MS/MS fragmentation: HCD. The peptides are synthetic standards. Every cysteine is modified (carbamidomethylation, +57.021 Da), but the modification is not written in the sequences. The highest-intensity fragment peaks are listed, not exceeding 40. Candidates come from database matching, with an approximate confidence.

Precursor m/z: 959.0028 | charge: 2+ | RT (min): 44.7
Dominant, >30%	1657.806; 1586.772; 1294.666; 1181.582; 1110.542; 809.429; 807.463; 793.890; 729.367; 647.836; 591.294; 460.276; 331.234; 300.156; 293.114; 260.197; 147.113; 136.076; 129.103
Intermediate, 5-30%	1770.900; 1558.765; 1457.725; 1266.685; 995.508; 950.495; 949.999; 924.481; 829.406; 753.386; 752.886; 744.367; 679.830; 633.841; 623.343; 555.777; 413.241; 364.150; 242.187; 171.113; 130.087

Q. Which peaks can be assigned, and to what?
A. y(1) +K at 147.113 | y(2) +L at 260.197 | y(3) +A at 331.234 | y(4) +E at 460.276 | y(5) +Y at 623.343 | y(7) +AL at 807.463 | y(13)^2 at 752.886 | y(14)^2 +L at 809.429 | b(2) +VA at 171.113 | b(3) +E at 300.156 | b(4) +L at 413.241 | b(8) at 924.481 | b(9) +A at 995.508 | b(10) +D at 1110.542 | b(10)^2 at 555.777 | b(11) +A at 1181.582 | b(11)^2 at 591.294 | b(12) +L at 1294.666 | b(12)^2 at 647.836 | b(13) +Y at 1457.725 | b(13)^2 at 729.367 | b(14) +E at 1586.772 | b(14)^2 at 793.890 | b(15) +A at 1657.806 | b(15)^2 at 829.406 | b(16) +L at 1770.900 | y(1)-18 at 129.103 | y(1)-17 at 130.087 | y(2)-18 at 242.187 | y(13)-17^2 at 744.367 | parent-18^2 at 949.999 | parent-17^2 at 950.495 | int. YE at 293.114 | int. YEA at 364.150 | immonium Y at 136.076 | y(13)^2+i at 753.386

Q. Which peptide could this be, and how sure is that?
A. VAELPREEADALYEALK, near certain, 99%

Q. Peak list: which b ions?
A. b2, b3, b4, b8, b9, b10, b11, b12, b13, b14, b15 and b16.

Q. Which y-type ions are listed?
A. y1, y2, y3, y4, y5, y7, y13 and y14.

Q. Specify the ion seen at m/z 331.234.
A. At m/z 331.234: y(3), corresponding to the last 3 residues (ALK), charge 1+.

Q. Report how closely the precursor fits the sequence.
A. The m/z should be 959.0018 in theory, so the error is +1.0 ppm.